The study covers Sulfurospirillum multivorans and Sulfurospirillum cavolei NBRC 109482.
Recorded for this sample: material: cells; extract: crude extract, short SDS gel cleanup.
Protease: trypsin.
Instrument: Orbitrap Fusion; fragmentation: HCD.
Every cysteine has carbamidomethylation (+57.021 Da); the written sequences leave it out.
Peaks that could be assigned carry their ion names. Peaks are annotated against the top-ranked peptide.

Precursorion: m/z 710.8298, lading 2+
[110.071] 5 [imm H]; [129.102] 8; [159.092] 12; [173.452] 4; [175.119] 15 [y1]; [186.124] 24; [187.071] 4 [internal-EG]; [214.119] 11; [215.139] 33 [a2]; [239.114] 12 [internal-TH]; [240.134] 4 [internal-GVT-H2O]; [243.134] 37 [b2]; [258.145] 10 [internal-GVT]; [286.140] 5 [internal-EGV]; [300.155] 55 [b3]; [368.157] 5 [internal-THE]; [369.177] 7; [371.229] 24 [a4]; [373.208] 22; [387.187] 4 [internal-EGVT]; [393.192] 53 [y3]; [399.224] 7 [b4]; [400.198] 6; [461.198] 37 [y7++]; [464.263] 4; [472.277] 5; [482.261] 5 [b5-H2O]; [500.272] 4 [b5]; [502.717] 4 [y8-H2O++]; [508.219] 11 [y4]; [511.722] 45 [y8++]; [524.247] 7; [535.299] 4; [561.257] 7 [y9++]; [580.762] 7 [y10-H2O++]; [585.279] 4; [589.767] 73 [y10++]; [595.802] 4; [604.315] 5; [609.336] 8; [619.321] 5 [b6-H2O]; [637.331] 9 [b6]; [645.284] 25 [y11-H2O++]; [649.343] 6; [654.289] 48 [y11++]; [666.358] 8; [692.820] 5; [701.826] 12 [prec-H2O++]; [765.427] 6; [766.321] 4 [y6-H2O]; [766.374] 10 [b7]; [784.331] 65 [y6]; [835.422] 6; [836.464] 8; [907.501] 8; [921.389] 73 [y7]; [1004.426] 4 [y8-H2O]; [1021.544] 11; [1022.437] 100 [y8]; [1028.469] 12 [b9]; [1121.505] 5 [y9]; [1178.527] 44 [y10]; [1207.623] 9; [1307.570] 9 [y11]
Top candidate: IEGVTHEFDSMR - high, 99%
Modified residues: none
Chemical formula: C60H93N17O21S
Calculated mass: 1419.6453 Da
Mass error: -0.2 ppm
Intensity explained: 82%
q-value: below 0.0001
Precursor neutral mass: 1419.645 Da
Probably co-isolated: NVWNAAVGHVPEK (2+), giving 214.119 [b2] | 373.208 [y3] | 400.198 [b3] | 472.277 [y4] | 585.279 [b5] | 609.336 [y5] | 666.358 [y6] | 765.427 [y7] | 836.464 [y8] | 907.501 [y9] | 1021.544 [y10] | 1207.623 [y11]